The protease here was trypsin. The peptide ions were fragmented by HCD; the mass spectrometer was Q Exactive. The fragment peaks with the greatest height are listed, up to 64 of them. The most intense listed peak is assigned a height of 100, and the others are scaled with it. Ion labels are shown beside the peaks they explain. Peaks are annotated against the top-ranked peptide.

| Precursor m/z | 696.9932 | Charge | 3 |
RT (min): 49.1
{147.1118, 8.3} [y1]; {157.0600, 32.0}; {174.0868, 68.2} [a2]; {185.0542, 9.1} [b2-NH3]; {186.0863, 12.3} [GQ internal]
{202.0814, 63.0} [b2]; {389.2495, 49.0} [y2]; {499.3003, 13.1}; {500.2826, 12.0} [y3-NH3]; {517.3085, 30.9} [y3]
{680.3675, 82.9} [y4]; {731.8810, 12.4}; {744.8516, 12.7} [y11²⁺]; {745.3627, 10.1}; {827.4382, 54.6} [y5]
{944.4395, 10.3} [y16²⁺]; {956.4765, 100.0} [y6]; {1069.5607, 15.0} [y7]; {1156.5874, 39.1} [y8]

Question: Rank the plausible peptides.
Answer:
1. NSGGDGLGQM[+15.9949]SLEFYQK[+114.0429]K [99%]

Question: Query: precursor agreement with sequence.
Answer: Theoretical m/z 696.9933; mass error -0.2 ppm.

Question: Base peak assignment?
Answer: Identity of m/z 956.4765: y6 - the last 6 residues (EFYQKK), charge 1+.